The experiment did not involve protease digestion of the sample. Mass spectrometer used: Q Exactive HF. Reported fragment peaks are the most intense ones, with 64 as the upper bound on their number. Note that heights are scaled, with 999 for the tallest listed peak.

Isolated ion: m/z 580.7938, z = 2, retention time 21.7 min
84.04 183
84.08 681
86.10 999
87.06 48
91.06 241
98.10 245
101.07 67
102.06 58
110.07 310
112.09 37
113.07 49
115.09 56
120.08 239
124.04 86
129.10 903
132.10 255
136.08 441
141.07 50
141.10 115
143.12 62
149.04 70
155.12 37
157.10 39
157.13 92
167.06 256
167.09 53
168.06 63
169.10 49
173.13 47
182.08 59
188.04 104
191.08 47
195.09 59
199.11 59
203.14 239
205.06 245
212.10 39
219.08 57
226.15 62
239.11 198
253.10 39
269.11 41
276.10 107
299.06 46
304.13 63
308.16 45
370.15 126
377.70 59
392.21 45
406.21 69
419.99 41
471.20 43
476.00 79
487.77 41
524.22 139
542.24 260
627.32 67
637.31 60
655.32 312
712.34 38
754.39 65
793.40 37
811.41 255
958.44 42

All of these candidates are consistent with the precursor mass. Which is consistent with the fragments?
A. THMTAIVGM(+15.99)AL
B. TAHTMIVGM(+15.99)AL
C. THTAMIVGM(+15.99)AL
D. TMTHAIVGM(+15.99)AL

The answer is A. The counts of b and y ions that match are 12 for A, 9 for B, 10 for C and 10 for D.

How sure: 0.99
Identified fragments:
86.10,L/I immonium
655.32,b_6
110.07,H immonium
542.24,b_5
132.10,y_1
811.41,b_8
203.14,y_2
239.11,b_2
524.22,b_5-H2O
370.15,b_3
276.10,int. GM(+15.99)A
406.21,b_8++
627.32,a_6
754.39,b_7
304.13,int. MTA
637.31,b_6-H2O
377.70,b_7++
471.20,b_4
958.44,b_9
793.40,b_8-H2O